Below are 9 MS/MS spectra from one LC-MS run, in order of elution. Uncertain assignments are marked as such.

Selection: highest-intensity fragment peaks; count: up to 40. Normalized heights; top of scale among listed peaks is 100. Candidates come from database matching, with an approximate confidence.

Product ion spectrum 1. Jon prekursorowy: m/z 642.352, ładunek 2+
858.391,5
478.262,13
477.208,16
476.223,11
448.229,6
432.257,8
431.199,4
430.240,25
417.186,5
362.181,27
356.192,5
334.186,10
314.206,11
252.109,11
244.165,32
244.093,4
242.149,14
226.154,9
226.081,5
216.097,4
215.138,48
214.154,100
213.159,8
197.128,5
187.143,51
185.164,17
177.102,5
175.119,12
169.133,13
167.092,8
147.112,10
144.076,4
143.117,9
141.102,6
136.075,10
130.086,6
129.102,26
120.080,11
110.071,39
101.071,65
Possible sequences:
#1 [+57.0215]-ALNEGGLQSIPK	0.40
Ions assigned:
858.391,5 ?
478.262,13 ?
477.208,16 ?
476.223,11 ?
448.229,6 ?
432.257,8 ?
431.199,4 ?
430.240,25 ?
417.186,5 ?
362.181,27 ?
356.192,5 b(3)
334.186,10 ?
314.206,11 ?
252.109,11 ?
244.165,32 y(2)
244.093,4 internal EGG
242.149,14 b(2)
226.154,9 y(2)-H2O
226.081,5 internal EGG-H2O
216.097,4 ?
215.138,48 ?
214.154,100 a(2)
213.159,8 ?
197.128,5 ?
187.143,51 ?
185.164,17 ?
177.102,5 ?
175.119,12 ?
169.133,13 ?
167.092,8 ?
147.112,10 y(1)
144.076,4 ?
143.117,9 ?
141.102,6 ?
136.075,10 ?
130.086,6 y(1)-NH3
129.102,26 y(1)-H2O
120.080,11 ?
110.071,39 ?
101.071,65 a(1)

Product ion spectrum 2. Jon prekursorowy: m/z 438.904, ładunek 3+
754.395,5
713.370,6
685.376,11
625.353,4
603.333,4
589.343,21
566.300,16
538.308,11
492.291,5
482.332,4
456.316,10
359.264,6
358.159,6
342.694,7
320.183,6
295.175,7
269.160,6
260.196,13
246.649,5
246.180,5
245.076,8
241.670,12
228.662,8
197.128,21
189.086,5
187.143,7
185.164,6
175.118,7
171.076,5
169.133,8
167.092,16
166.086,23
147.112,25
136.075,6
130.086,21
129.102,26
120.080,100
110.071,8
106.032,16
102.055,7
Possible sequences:
#1 [+57.0215]-HKELFDELVK	0.30
#2 H[+57.0215]KELFDELVK	0.05
Same sequence; the site is what is uncertain.
Ions assigned for the first candidate:
754.395,5 ?
713.370,6 ?
685.376,11 ?
625.353,4 ?
603.333,4 y(5)
589.343,21 ?
566.300,16 ?
538.308,11 ?
492.291,5 ?
482.332,4 ?
456.316,10 ?
359.264,6 y(3)
358.159,6 internal DEL
342.694,7 ?
320.183,6 ?
295.175,7 ?
269.160,6 ?
260.196,13 ?
246.649,5 ?
246.180,5 y(2)
245.076,8 ?
241.670,12 ?
228.662,8 ?
197.128,21 ?
189.086,5 ?
187.143,7 ?
185.164,6 ?
175.118,7 ?
171.076,5 ?
169.133,8 ?
167.092,16 a(1)
166.086,23 ?
147.112,25 y(1)
136.075,6 ?
130.086,21 y(1)-NH3
129.102,26 y(1)-H2O
120.080,100 immonium F
110.071,8 immonium H
106.032,16 ?
102.055,7 immonium E

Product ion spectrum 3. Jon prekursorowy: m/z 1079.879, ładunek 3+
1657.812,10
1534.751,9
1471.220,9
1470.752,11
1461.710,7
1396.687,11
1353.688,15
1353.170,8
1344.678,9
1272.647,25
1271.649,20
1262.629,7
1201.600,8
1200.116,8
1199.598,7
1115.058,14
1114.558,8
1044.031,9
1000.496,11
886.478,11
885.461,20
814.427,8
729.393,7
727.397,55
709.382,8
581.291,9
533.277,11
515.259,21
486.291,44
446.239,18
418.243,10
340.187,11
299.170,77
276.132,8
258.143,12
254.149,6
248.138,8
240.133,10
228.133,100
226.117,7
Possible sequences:
#1 [+57.0215]-IGAFSYGSGLAASFFSFRVSKDASPGSPLEK	0.40
Ions assigned:
1657.812,10 ?
1534.751,9 ?
1471.220,9 ?
1470.752,11 ?
1461.710,7 y(28)-NH3++
1396.687,11 y(27)++
1353.688,15 ?
1353.170,8 y(26)++
1344.678,9 y(26)-NH3++
1272.647,25 ?
1271.649,20 y(25)++
1262.629,7 y(25)-H2O++
1201.600,8 ?
1200.116,8 ?
1199.598,7 ?
1115.058,14 y(21)++ 13C
1114.558,8 y(21)++
1044.031,9 ?
1000.496,11 y(10)
886.478,11 ?
885.461,20 y(9)
814.427,8 y(8)
729.393,7 ?
727.397,55 y(7)
709.382,8 y(7)-H2O
581.291,9 internal PGSPLE
533.277,11 b(5)
515.259,21 b(5)-H2O
486.291,44 y(4)
446.239,18 b(4)
418.243,10 a(4)
340.187,11 internal PLE
299.170,77 b(3)
276.132,8 internal GAF
258.143,12 y(2)-H2O
254.149,6 ?
248.138,8 ?
240.133,10 ?
228.133,100 b(2)
226.117,7 ?

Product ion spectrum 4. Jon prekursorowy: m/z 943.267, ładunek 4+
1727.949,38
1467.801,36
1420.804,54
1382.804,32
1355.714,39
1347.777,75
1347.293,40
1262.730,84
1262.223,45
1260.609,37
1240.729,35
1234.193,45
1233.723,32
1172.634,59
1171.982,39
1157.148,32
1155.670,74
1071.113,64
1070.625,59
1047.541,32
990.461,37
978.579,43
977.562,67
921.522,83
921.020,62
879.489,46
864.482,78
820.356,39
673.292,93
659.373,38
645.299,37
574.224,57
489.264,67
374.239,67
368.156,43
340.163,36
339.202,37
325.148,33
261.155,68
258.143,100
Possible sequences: no peptide assigned

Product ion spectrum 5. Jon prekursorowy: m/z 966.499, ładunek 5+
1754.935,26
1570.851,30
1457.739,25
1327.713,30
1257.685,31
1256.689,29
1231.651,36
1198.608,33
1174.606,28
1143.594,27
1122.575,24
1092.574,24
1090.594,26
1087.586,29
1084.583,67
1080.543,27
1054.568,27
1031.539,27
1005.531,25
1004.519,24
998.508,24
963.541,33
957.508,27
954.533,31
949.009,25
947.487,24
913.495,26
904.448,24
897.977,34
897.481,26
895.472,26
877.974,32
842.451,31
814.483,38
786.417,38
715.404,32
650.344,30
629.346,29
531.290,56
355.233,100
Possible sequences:
#1 ILQM[+15.9949]EEEYIHQLC[+57.0215]EDIIQLKPDVVITEKGISDLAQHYLMR with an M+1 precursor	0.40
#2 ILQMEEEYIHQLC[+57.0215]EDIIQLKP[+15.9949]DVVITEKGISDLAQHYLMR with an M+1 precursor	0.05
Same sequence; the site is what is uncertain.
Ions assigned for the first candidate:
1754.935,26 y(30)-NH3++
1570.851,30 ?
1457.739,25 ?
1327.713,30 y(23)++
1257.685,31 ?
1256.689,29 ?
1231.651,36 ?
1198.608,33 ?
1174.606,28 ?
1143.594,27 ?
1122.575,24 ?
1092.574,24 ?
1090.594,26 ?
1087.586,29 ?
1084.583,67 ?
1080.543,27 ?
1054.568,27 ?
1031.539,27 y(8)
1005.531,25 ?
1004.519,24 ?
998.508,24 ?
963.541,33 ?
957.508,27 ?
954.533,31 ?
949.009,25 ?
947.487,24 ?
913.495,26 ?
904.448,24 ?
897.977,34 ?
897.481,26 ?
895.472,26 ?
877.974,32 ?
842.451,31 ?
814.483,38 ?
786.417,38 ?
715.404,32 ?
650.344,30 ?
629.346,29 ?
531.290,56 ?
355.233,100 b(3)

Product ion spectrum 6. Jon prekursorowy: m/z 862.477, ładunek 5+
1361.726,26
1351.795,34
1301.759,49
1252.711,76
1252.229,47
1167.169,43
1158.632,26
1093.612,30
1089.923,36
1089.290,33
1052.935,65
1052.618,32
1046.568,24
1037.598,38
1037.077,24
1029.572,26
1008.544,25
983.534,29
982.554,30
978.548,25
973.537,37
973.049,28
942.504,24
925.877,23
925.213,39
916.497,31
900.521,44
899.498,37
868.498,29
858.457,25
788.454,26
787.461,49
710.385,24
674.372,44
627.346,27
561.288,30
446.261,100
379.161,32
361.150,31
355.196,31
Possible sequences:
#1 VINQILTEMDGMSTKKNVFIIGATNRPDIIDPAILRPGR with an M+1 precursor	0.35
Ions assigned: no assignments

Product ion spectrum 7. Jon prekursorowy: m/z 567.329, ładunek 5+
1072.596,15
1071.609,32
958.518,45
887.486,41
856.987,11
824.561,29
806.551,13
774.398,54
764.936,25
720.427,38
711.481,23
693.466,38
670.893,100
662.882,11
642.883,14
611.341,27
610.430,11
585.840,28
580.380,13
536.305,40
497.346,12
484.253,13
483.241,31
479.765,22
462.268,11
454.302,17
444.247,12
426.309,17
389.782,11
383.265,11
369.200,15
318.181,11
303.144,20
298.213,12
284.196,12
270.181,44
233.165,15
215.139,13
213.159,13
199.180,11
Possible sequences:
#1 LFGLTTILSATALGFLAHKRGLFVHF with an M+2 precursor	0.60
Ions assigned:
1072.596,15 ?
1071.609,32 ?
958.518,45 ?
887.486,41 ?
856.987,11 y(15)++
824.561,29 ?
806.551,13 ?
774.398,54 ?
764.936,25 y(13)++
720.427,38 ?
711.481,23 ?
693.466,38 ?
670.893,100 ?
662.882,11 y(11)++
642.883,14 ?
611.341,27 ?
610.430,11 ?
585.840,28 ?
580.380,13 ?
536.305,40 ?
497.346,12 ?
484.253,13 ?
483.241,31 ?
479.765,22 ?
462.268,11 ?
454.302,17 ?
444.247,12 ?
426.309,17 ?
389.782,11 ?
383.265,11 ?
369.200,15 ?
318.181,11 b(3)
303.144,20 y(2)
298.213,12 ?
284.196,12 ?
270.181,44 ?
233.165,15 a(2)
215.139,13 ?
213.159,13 ?
199.180,11 ?

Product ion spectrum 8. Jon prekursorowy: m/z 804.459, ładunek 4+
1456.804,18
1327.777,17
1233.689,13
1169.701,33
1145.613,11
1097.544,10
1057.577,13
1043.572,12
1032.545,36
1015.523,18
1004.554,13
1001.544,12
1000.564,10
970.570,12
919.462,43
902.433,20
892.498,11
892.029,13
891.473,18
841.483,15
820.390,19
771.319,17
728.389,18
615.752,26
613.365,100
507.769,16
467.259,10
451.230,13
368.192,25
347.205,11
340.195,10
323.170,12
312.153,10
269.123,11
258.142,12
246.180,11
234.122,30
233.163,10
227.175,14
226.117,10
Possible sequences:
#1 QISRDYGVLLESAGIALRGLFIIDPNGVVK with an M+1 precursor	0.90
Ions assigned:
1456.804,18 ?
1327.777,17 ?
1233.689,13 ?
1169.701,33 ?
1145.613,11 b(10)
1097.544,10 ?
1057.577,13 ?
1043.572,12 ?
1032.545,36 b(9)
1015.523,18 b(9)-NH3
1004.554,13 a(9)
1001.544,12 ?
1000.564,10 b(19)++
970.570,12 y(19)++
919.462,43 b(8)
902.433,20 b(8)-NH3
892.498,11 ?
892.029,13 ?
891.473,18 ?
841.483,15 y(8)
820.390,19 b(7)
771.319,17 ?
728.389,18 y(7)
615.752,26 ?
613.365,100 y(6)
507.769,16 b(9)-H2O++
467.259,10 internal PNGVV
451.230,13 b(8)-H2O++
368.192,25 internal PNGV
347.205,11 ?
340.195,10 ?
323.170,12 ?
312.153,10 b(3)-NH3
269.123,11 internal PNG
258.142,12 ?
246.180,11 y(2)
234.122,30 ?
233.163,10 ?
227.175,14 internal LL
226.117,10 ?

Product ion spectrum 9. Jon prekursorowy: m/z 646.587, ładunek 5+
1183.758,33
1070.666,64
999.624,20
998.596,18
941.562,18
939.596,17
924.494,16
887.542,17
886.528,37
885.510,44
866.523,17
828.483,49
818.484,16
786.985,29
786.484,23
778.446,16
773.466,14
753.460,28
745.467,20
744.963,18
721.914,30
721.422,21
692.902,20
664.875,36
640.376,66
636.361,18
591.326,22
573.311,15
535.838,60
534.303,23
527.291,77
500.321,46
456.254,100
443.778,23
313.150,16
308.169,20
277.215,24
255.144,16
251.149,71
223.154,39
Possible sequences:
#1 H[+57.0215]LPSVPGLLKLFGLTTILSATALGFLAHKR	0.15
#2 [+57.0215]-HLPSVPGLLKLFGLTTILSATALGFLAHKR	0.15
Same sequence; the site is what is uncertain.
Ions assigned for the first candidate:
1183.758,33 ?
1070.666,64 ?
999.624,20 ?
998.596,18 ?
941.562,18 y(8)
939.596,17 ?
924.494,16 ?
887.542,17 ?
886.528,37 ?
885.510,44 ?
866.523,17 b(16)++
828.483,49 y(7)
818.484,16 ?
786.985,29 ?
786.484,23 ?
778.446,16 ?
773.466,14 ?
753.460,28 y(21)+++
745.467,20 ?
744.963,18 ?
721.914,30 ?
721.422,21 ?
692.902,20 y(13)++
664.875,36 ?
640.376,66 ?
636.361,18 y(12)++
591.326,22 b(5)
573.311,15 b(5)-H2O
535.838,60 ?
534.303,23 ?
527.291,77 ?
500.321,46 ?
456.254,100 ?
443.778,23 ?
313.150,16 ?
308.169,20 b(2)
277.215,24 ?
255.144,16 ?
251.149,71 ?
223.154,39 ?

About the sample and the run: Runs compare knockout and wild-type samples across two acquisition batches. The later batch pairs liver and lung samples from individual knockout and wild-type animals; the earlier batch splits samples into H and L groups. Sample details: genotype: wild type. Enzyme used for proteolysis: trypsin. Fragmented by HCD.